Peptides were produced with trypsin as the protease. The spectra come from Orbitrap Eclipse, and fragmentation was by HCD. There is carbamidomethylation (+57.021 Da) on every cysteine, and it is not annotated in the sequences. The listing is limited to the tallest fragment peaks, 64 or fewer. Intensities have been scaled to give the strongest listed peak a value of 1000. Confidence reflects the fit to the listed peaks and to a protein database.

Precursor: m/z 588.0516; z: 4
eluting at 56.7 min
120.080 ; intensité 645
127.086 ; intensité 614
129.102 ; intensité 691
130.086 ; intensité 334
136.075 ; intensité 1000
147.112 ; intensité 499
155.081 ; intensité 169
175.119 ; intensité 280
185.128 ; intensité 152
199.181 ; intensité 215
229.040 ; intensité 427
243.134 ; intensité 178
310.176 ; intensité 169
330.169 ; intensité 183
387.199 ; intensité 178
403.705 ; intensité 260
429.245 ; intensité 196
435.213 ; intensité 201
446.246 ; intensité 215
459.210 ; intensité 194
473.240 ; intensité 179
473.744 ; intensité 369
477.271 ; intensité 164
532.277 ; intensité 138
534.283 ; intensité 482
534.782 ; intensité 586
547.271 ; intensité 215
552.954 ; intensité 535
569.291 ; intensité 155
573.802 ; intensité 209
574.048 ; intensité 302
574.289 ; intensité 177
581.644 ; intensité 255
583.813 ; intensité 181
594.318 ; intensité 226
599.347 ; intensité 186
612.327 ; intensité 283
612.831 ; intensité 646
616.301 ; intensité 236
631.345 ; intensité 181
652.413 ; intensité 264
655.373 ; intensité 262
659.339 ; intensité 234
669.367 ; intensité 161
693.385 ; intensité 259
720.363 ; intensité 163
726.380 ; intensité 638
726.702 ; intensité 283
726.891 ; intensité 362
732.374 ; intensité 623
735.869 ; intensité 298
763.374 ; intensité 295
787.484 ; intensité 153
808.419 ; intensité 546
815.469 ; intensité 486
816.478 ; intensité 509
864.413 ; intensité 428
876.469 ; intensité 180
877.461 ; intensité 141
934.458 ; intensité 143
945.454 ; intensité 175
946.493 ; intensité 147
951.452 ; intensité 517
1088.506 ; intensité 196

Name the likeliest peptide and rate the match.
- GPGGRPHFLTQLHSTFQTPDR	99%

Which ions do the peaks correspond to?
y1 +R = 175.119; y3 +PD = 387.199; y5 +QT = 616.301; y6 +F = 763.374; y7 +T = 864.413; y8 +S = 951.452; y9 +H = 1088.506; y19^3 = 732.374; b2 +GP = 155.081; b7 = 659.339; b7^2 = 330.169; b8^2 +F = 403.705; b12^2 = 631.345; a2 = 127.086; Imm-F = 120.080